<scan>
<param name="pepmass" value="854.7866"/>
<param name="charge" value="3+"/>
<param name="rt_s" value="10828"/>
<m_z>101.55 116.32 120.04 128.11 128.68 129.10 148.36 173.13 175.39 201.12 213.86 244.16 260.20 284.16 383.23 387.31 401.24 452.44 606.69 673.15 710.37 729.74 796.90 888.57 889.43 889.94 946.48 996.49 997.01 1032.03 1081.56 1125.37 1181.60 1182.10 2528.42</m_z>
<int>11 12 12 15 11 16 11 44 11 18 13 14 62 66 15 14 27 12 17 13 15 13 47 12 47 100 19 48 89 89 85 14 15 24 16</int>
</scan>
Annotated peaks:
m/z 260.20: y2+
m/z 710.37: y6+
m/z 796.90: y14++
m/z 889.43: y16++
m/z 996.49: y18++
m/z 1032.03: y19++
m/z 1081.56: y20++
m/z 1181.60: y22++
m/z 201.12: b2+
m/z 401.24: b4+
m/z 129.10: y1-H2O+
m/z 284.16: b3-H2O+
m/z 383.23: b4-H2O+
m/z 173.13: a2+
m/z 1182.10: y22++ M+1
Leading candidate: VTTVVATLGQGPERSQEVAYTDIK (probable, 90%)
Elemental formula: C111H184N30O39 | Mass error: +1.7 ppm | Share of listed intensity explained: 59% | Bonds covered: 8 of 23 | Protein: Glycogen synthase kinase-3 alpha (GSK3A, P49840) | Residues: 100-123 | Observed mass: 2561.338 Da | Stretches of unproven order: V1-T2, T3-V4, T7-L8, G9-Q10, G11-V18, A19-D22, I23-K24

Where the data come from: Material from Homo sapiens was analysed. Experimental condition: material: colorectal tissue, microdissected cells (FFPE); clinical group: adenoma. The protein sample was treated with trypsin for digestion. The fragmentation method was HCD.